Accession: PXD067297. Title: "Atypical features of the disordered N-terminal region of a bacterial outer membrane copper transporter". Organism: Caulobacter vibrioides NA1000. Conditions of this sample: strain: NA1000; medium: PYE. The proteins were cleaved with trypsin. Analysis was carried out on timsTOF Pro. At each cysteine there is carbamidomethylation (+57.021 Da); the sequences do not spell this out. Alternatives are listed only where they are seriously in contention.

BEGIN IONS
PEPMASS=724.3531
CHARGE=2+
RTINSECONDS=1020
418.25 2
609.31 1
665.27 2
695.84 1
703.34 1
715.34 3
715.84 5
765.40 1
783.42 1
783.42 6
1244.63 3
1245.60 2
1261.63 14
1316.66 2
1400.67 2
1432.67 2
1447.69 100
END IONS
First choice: ADSYIDHIDSRR [90%]
Modified residues: none
Calculated monoisotopic mass: 1446.6852 Da
Share of listed intensity explained: 92%
Source protein: Ferrichrome-iron receptor (CCNA_01856, A0A0H3C999)
Residues: 250-261
Taxon: Caulobacter vibrioides
Precursor neutral mass: 1446.692 Da
Peak assignments:
m/z 418.25: y3
m/z 783.42: y6
m/z 1261.63: y10
m/z 665.27: b6
m/z 765.40: y6-H2O
m/z 1244.63: y10-NH3
m/z 715.34: parent-H2O++
m/z 715.84: parent-NH3++
m/z 1447.69: parent